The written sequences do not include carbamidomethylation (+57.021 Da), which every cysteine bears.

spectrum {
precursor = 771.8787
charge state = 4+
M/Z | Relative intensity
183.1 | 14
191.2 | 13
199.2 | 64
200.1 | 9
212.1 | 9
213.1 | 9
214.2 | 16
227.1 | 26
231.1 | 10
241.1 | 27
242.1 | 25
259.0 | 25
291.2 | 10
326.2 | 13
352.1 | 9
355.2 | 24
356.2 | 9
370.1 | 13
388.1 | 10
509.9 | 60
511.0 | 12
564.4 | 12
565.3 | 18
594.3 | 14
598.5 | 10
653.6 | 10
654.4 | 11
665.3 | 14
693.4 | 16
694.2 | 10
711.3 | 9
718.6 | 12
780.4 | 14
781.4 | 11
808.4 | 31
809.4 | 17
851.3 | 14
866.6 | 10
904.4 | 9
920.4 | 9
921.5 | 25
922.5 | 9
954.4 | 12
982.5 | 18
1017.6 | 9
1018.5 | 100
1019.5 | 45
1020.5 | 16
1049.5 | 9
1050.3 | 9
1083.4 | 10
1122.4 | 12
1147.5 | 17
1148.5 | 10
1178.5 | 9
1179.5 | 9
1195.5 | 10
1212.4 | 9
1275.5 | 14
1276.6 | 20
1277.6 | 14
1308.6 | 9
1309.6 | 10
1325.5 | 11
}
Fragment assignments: 199.2 [a2+], 227.1 [b2+], 291.2 [y2+], 355.2 [b3+], 509.9 [y9++], 564.4 [y5+], 693.4 [y6+], 711.3 [b12++], 808.4 [y7+], 809.4 [y7+ isotope], 904.4 [y8-NH3+], 921.5 [y8+], 922.5 [y8+ isotope], 1018.5 [y9+], 1019.5 [y9+ isotope], 1147.5 [y10+], 1148.5 [y10+ isotope], 1195.5 [y20++], 1276.6 [y11+], 1277.6 [y11+ isotope]
Match: LLQIIDR(+10)DGEEEEEEEEPLDESSVK(+8)K(+8)
Match confidence: 99%
PTMs: a heavy SILAC label on R7, a heavy SILAC label on K25 and a heavy SILAC label on K26 | Intensity explained: 49% | Protein: Beta-catenin-like protein 1 (CTNNBL1, Q8WYA6) | Protein positions: 59-84 | Organism: Homo sapiens | Neutral mass: 3083.486 Da | Residues whose order the peaks leave open: I4-D6, R7-E12, S22-V24

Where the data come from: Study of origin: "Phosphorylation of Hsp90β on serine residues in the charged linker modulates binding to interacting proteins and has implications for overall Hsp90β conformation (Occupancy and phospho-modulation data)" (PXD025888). This sample is of Homo sapiens origin. The peptides were measured on Orbitrap Fusion. The fragment scans are low resolution (about ±0.5 m/z).